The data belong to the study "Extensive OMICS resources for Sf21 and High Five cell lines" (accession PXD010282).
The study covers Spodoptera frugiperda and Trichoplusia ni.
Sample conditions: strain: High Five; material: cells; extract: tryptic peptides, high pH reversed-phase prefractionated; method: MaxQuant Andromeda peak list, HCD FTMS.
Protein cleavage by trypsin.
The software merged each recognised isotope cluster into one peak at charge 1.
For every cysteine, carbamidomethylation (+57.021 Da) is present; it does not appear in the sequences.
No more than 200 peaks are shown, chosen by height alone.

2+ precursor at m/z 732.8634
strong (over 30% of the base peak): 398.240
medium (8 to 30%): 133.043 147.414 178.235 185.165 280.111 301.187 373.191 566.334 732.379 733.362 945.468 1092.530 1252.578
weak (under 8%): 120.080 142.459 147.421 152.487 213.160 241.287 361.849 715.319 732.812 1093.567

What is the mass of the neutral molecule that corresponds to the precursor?
It is 1463.712 Da, since (m/z − 1.00728) × 2 gives that value.

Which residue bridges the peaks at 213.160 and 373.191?
They sit 160.031 apart, and that matches cysteine (C) with carbamidomethylation (residue mass 160.031).

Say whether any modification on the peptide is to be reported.
No, nothing to report.

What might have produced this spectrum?
IVCFESYPAPPGK
ID confidence: very strong, 99%

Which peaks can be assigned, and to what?
imm. F = 120.080, imm. C(cam) = 133.043, a(2) = 185.165, b(2) = 213.160, y(3) = 301.187, b(3) = 373.191, y(4) = 398.240, y(6) = 566.334, y(9) = 945.468, y(10) = 1092.530, y(11) = 1252.578